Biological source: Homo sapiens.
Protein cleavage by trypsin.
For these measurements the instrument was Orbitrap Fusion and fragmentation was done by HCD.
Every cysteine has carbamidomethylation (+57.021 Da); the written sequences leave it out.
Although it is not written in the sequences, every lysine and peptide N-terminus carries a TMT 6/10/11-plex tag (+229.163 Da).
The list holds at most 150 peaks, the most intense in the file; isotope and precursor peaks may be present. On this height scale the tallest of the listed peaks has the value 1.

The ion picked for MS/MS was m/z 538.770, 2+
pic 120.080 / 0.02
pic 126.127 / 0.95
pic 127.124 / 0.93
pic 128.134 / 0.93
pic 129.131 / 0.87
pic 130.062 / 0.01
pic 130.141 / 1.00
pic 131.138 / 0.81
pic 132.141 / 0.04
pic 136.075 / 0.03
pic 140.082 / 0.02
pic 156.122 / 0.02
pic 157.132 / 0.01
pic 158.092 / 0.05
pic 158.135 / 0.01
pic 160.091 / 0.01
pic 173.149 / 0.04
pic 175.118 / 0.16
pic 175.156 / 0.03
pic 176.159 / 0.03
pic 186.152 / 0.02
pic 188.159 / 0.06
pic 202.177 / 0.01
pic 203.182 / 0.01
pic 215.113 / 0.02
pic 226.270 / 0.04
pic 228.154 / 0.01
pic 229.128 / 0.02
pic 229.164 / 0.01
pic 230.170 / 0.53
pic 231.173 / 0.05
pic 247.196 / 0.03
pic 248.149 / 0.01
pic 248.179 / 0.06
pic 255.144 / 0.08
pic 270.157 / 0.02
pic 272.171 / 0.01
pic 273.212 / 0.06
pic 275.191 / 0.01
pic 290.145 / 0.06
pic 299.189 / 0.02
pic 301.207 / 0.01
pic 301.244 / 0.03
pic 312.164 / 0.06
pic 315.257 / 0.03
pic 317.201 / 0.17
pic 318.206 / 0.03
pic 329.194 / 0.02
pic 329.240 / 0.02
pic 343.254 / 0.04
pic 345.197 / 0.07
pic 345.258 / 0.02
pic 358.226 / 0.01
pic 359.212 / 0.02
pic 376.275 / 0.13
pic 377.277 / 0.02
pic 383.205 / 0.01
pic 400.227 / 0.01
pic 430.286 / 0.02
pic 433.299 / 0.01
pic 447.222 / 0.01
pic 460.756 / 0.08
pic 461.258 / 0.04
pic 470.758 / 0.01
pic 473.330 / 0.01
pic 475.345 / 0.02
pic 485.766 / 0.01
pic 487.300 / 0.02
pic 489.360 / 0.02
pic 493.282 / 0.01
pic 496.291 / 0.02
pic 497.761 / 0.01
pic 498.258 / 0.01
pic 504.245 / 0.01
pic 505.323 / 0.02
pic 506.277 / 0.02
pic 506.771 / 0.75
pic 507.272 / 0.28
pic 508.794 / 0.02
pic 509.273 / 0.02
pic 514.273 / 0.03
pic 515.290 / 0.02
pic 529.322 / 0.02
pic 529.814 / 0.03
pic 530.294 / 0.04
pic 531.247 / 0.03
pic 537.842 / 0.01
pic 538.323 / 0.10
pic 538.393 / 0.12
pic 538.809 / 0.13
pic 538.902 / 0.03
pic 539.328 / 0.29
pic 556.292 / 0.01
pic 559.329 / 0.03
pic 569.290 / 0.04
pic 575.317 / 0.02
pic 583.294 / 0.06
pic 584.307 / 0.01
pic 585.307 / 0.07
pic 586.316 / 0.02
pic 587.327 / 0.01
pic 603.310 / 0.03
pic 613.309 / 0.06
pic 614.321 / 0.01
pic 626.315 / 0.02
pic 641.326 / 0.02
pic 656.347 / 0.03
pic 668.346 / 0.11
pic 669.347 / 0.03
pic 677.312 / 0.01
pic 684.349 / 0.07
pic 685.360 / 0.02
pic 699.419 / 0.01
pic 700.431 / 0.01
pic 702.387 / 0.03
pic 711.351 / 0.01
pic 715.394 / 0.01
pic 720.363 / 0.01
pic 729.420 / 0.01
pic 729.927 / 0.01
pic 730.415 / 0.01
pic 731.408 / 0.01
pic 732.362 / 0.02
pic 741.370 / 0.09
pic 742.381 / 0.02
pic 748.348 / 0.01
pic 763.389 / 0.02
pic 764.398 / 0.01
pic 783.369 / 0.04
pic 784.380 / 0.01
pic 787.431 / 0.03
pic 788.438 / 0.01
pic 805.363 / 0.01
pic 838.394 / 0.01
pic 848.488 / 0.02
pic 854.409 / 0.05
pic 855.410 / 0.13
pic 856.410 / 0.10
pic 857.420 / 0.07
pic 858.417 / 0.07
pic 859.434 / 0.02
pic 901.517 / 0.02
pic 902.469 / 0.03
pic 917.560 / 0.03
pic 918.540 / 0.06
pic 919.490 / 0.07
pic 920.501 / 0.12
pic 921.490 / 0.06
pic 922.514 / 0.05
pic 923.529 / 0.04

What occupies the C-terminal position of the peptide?
Arginine, R.

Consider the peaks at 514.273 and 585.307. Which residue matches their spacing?
Observed 71.034, residue mass 71.037, matched to alanine (A).

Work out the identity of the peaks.
130.141 → reporter
126.127 → reporter
128.134 → reporter
127.124 → reporter
129.131 → reporter
131.138 → reporter
506.771 → precursor-CH4SO^2+
230.170 → whole tag
507.272 → precursor-CH4SO^2+ 13C
317.201 → a1
175.118 → y1
668.346 → y8-CH4SO
741.370 → b7-CH4SO
255.144 → y2-NH3
585.307 → y7
345.197 → b1
684.349 → b6-CH4SO
613.309 → b5-CH4SO
312.164 → y3-NH3
158.092 → y1-NH3
231.173 → whole tag 13C
132.141 → reporter 13C
514.273 → y6
318.206 → a1 13C
669.347 → y8-CH4SO 13C
329.194 → y3
229.128 → y5^2+
400.227 → y4
677.312 → b5
272.171 → y2
383.205 → y4-NH3
748.348 → b6
556.292 → b4-CH4SO
805.363 → b7

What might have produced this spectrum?
DM(ox)AGGAGPR
Confidence: 0.99

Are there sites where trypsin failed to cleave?
No, none.

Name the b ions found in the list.
b1, b5, b6 and b7.

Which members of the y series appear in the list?
y1, y2, y3, y4, y5, y6 and y7.

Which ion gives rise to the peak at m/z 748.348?
m/z 748.348, ion b6, the first 6 residues (DMAGGA), charge 1+.